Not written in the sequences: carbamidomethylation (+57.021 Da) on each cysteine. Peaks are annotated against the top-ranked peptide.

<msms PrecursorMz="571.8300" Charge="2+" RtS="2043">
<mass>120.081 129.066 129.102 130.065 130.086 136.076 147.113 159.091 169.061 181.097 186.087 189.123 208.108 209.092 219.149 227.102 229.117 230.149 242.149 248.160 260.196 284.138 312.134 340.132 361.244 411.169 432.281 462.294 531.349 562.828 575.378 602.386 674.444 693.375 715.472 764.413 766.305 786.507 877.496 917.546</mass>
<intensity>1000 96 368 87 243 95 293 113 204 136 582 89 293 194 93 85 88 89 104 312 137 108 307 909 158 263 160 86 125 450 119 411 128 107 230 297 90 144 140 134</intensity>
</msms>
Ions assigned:
mz,ion
147.113,y(1)
248.160,y(2)
361.244,y(3)
432.281,y(4)
531.349,y(5)
602.386,y(6)
715.472,y(7)
786.507,y(8)
917.546,y(9)
129.102,y(1)-H2O
130.086,y(1)-NH3
230.149,y(2)-H2O
208.108,b(2)-H2O
209.092,b(2)-NH3
340.132,b(3)-NH3
411.169,b(4)-NH3
693.375,b(7)-H2O
764.413,b(8)-H2O
877.496,b(9)-H2O
562.828,precursor-H2O²⁺
242.149,int AVA
Interpretation: QPMALAVALTK
Reliability: probable, 90%
Chemical formula: C51H91N13O14S; Intensity explained: 60%; Neutral mass: 1141.645 Da; Order not shown by the fragments: Q1-P2

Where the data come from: This sample is of Homo sapiens origin. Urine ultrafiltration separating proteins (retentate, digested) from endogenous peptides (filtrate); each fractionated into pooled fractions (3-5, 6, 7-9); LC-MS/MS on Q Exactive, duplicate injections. How were the ions fragmented? By HCD.